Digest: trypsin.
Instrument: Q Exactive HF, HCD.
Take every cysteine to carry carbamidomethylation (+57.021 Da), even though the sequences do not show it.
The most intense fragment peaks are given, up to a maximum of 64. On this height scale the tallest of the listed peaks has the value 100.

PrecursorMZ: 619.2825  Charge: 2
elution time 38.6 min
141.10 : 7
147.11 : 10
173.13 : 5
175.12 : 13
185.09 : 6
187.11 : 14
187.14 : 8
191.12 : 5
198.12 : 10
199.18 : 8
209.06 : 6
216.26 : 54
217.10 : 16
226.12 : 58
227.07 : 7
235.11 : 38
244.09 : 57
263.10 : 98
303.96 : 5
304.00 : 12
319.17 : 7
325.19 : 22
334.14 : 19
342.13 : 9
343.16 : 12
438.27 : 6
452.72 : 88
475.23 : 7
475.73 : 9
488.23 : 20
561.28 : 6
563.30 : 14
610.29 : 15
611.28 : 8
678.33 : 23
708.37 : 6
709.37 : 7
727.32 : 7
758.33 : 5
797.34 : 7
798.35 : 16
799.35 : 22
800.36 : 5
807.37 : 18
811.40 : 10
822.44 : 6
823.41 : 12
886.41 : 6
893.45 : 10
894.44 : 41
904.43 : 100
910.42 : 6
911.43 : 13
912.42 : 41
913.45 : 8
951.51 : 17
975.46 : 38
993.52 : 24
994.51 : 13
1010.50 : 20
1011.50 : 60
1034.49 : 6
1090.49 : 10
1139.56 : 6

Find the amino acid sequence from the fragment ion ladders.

The precursor has m/z 619.2825 and charge 2+, which gives a neutral mass of 1236.550 Da.

y ions in order from the C-terminus, measured from water plus a proton (19.018):
y1 147.11: +128.09 = K
y ion 563.30: +416.19 = a gap of unknown composition
y ion 678.33: +115.03 = D
y ion 807.37: +129.04 = E
y ion 904.43: +97.06 = P
y ion 975.46: +71.03 = A
y ion 1090.49: +115.03 = D
Remaining mass between the last y ion and MH+: 147.07 = F

The b series is read from the N-terminus and starts from a proton (1.007):
b2 263.10: +262.09 = a gap that could be D + F, or M + M
b3 334.14: +71.04 = A

Result: FDAPED(416.19 Da)K, incomplete where a mass is shown.

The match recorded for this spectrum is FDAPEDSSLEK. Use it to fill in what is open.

416.19 Da is SSLE, whose residues add up to 416.191.
The whole peptide comes to 1236.551 Da, against 1236.550 measured.

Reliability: 99%
Peaks accounted for:
147.11 y1
563.30 y5
678.33 y6
807.37 y7
904.43 y8
452.72 y8²⁺
975.46 y9
488.23 y9²⁺
1090.49 y10
263.10 b2
334.14 b3
886.41 y8-H2O
235.11 a2
342.13 PED internal